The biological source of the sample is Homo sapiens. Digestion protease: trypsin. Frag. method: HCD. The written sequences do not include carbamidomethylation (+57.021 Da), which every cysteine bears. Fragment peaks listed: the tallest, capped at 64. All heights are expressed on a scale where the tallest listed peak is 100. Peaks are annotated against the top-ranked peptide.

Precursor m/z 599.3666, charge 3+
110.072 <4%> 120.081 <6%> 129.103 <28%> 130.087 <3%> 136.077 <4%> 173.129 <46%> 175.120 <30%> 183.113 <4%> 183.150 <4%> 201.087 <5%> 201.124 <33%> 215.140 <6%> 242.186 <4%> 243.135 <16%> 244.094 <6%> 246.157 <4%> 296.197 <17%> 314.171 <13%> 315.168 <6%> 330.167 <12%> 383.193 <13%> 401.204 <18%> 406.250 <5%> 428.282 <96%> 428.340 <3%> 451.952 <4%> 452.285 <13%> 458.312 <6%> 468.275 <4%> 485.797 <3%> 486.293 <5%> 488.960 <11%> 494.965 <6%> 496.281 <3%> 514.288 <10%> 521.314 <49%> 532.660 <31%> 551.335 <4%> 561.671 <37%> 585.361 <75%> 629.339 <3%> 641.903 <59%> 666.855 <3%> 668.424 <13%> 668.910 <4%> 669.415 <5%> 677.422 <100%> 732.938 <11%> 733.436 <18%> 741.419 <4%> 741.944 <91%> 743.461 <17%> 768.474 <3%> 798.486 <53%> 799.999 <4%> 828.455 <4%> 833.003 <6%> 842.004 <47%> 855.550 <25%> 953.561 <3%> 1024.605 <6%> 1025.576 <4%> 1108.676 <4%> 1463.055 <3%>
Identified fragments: 175.120 [y(1)] | 246.157 [y(2)] | 458.312 [y(4)] | 855.550 [y(8)] | 428.282 [y(8)++] | 485.797 [y(9)++] | 521.314 [y(10)++] | 585.361 [y(11)++] | 641.903 [y(12)++] | 677.422 [y(13)++] | 741.944 [y(14)++] | 494.965 [y(14)+++] | 798.486 [y(15)++] | 532.660 [y(15)+++] | 842.004 [y(16)++] | 561.671 [y(16)+++] | 201.124 [b(2)] | 514.288 [b(5)] | 668.424 [y(6)-NH3] | 953.561 [y(9)-NH3] | 668.910 [y(13)-NH3++] | 732.938 [y(14)-H2O++] | 733.436 [y(14)-NH3++] | 833.003 [y(16)-H2O++] | 183.113 [b(2)-H2O] | 296.197 [b(3)-H2O] | 496.281 [b(5)-H2O] | 173.129 [a(2)] | 486.293 [a(5)] | 201.087 [EA internal] | 215.140 [LE-CO internal] | 242.186 [LK internal] | 243.135 [LE internal] | 314.171 [LEA internal] | 315.168 [KAD internal] | 330.167 [SLE internal] | 401.204 [SLEA internal] | 669.415 [y(13)-NH3++ 13C]
Proposed sequence: ISLEALKADAVARLVAR (secure)
Modifications: none
Chemical formula: C79H142N24O23
Error: +5.6 ppm
Share of listed intensity explained: 85%
Bond coverage: 12 of 16
Species: Homo sapiens
Observed mass: 1795.078 Da
Residues the ladder does not order: A10-R13, L14-V15